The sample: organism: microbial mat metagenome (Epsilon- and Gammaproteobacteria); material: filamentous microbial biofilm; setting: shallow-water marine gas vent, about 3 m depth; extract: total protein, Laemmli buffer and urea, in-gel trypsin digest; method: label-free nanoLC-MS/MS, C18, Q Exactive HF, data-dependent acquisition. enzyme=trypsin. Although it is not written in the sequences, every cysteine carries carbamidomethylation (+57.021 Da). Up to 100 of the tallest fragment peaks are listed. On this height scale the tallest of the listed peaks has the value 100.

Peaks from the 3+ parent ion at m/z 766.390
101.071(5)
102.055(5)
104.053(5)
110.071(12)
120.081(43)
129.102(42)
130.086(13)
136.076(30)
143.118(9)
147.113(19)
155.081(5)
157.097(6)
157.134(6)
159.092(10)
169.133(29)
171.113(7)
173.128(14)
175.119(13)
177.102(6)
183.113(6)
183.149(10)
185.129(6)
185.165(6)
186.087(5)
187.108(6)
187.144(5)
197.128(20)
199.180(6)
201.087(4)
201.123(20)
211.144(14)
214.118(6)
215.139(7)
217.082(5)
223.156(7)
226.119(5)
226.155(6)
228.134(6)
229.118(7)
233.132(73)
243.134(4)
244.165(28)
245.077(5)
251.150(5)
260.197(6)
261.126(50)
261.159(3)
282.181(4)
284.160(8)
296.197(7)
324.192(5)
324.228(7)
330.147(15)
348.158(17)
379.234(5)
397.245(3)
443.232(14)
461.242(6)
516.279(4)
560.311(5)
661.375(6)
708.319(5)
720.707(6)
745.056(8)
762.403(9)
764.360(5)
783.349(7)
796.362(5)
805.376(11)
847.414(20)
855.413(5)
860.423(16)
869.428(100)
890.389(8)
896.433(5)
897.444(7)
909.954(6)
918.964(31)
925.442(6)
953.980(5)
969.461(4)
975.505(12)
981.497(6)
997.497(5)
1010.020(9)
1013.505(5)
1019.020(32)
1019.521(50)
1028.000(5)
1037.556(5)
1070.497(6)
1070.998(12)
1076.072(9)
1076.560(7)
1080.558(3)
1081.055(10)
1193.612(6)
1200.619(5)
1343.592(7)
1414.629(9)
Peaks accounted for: y1 at 147.113 | y2 at 244.165 | y6 at 516.279 | y15 at 1343.592 | y16 at 1414.629 | y17++ at 764.360 | y19++ at 869.428 | y20++ at 918.964 | y21++ at 975.505 | y22++ at 1019.020 | b2 at 261.126 | b3 at 348.158 | b4 at 461.242 | b5 at 560.311 | y1-H2O at 129.102 | y1-NH3 at 130.086 | y2-H2O at 226.155 | y19-H2O++ at 860.423 | y20-H2O++ at 909.954 | y22-H2O++ at 1010.020 | b2-CH4SO at 197.128 | b3-CH4SO at 284.160 | b3-H2O at 330.147 | b4-CH4SO at 397.245 | b4-H2O at 443.232 | a2 at 233.132 | p-CH4SO+++ at 745.056 | internal GL-CO at 143.118 | internal LA-CO at 157.134 | internal GL at 171.113 | internal LS-CO at 173.128 | internal LS-H2O at 183.113 | internal PL-CO at 183.149 | internal LA at 185.129 | internal AGG at 186.087 | internal LS at 201.123 | internal PL at 211.144 | internal GGL at 228.134 | internal LF at 261.159 | internal PLL at 324.228 | Imm-M at 104.053 | Imm-F at 120.081 | y22++ iso1 at 1019.521
Possible identities:
* M[Oxidation]LSIVPLLAGGGLFETGAGGSAPK plus a calcium ion in place of two protons (+37.947 Da), site not determined (confidence 40%)